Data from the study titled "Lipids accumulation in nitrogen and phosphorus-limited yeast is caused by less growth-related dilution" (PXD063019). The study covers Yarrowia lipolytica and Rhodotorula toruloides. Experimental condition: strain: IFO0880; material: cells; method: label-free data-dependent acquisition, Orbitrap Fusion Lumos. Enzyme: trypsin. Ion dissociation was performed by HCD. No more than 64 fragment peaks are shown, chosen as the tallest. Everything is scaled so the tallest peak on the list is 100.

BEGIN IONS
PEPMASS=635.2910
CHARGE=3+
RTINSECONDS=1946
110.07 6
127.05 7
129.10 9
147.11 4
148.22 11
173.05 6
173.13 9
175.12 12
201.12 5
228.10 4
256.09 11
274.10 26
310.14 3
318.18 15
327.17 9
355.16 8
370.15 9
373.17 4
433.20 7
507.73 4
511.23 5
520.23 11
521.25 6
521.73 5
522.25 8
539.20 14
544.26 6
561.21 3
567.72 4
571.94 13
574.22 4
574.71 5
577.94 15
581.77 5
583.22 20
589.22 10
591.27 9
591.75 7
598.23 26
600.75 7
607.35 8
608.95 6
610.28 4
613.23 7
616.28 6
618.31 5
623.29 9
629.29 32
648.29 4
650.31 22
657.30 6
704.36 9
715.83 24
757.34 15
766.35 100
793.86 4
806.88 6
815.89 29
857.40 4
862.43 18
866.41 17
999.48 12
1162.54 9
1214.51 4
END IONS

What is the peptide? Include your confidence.
GDTVTMHYHGTLASN[Deamidated]GNK (prob. 98%)

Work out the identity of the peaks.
{"y1": 147.11, "y3": 318.18, "y4": 433.20, "y5": 520.23, "y6": 591.27, "y7": 704.36, "y9": 862.43, "y10": 999.48, "y11": 1162.54, "y11(2+)": 581.77, "y12(2+)": 650.31, "y13(2+)": 715.83, "y14(2+)": 766.35, "y15(2+)": 815.89, "y15(3+)": 544.26, "y16(2+)": 866.41, "y16(3+)": 577.94, "y17(3+)": 616.28, "b2": 173.05, "b3": 274.10, "b4": 373.17, "b9(2+)": 521.73, "b11(2+)": 600.75, "b12(2+)": 657.30, "b15(2+)": 793.86, "y1-18": 129.10, "y14-18(2+)": 757.34, "y15-18(2+)": 806.88, "y16-18(2+)": 857.40, "b3-18": 256.09, "b4-18": 355.16, "b11-18(2+)": 591.75, "b12-18(2+)": 648.29, "p-18(3+)": 629.29, "TV-28 internal": 173.13, "TV internal": 201.12, "TMH internal": 370.15, "imm H": 110.07}